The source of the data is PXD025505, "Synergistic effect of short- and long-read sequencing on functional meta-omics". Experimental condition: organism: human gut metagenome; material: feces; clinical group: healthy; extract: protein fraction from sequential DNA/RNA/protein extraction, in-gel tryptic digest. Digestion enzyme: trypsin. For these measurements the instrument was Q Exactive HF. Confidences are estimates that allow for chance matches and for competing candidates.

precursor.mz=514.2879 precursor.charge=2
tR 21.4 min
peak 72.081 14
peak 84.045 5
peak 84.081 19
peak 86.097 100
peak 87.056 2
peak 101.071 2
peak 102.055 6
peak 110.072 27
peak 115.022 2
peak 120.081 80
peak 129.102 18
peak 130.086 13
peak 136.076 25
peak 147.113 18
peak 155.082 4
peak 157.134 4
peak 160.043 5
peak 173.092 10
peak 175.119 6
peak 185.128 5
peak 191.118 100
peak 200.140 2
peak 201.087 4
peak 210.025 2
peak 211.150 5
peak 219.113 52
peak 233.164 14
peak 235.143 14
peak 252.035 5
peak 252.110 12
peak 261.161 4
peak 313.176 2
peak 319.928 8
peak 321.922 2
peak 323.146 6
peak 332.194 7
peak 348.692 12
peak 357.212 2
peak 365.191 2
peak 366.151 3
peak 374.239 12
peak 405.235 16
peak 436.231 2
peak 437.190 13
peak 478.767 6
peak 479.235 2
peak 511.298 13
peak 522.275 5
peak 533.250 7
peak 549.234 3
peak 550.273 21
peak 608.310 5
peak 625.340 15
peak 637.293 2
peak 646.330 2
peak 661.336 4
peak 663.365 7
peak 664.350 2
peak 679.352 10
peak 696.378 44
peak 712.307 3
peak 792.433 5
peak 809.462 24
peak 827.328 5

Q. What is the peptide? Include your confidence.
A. AFIANHNIK (0.99)

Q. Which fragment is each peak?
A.
147.113 y1 +K
374.239 y3 +NI
511.298 y4 +H
625.340 y5 +N
313.176 y5^2
696.378 y6 +A
348.692 y6^2
809.462 y7 +I
405.235 y7^2
478.767 y8^2 +F
219.113 b2 +AF
332.194 b3 +I
129.102 y1-H2O
130.086 y1-NH3
357.212 y3-NH3
608.310 y5-NH3
679.352 y6-NH3
792.433 y7-NH3
191.118 a2
157.134 int IA-CO
185.128 int IA
233.164 int FI-CO
252.110 int NH
261.161 int FI
323.146 int ANH
365.191 int HNI
366.151 int NHN
436.231 int IANH
437.190 int ANHN
479.235 int NHNI
84.081 immonium K-NH3
86.097 immonium L/I
87.056 immonium N
110.072 immonium H
120.081 immonium F

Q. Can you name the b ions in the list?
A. b2 and b3.

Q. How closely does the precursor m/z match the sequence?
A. Calculated m/z: 514.2878; error: +0.2 ppm.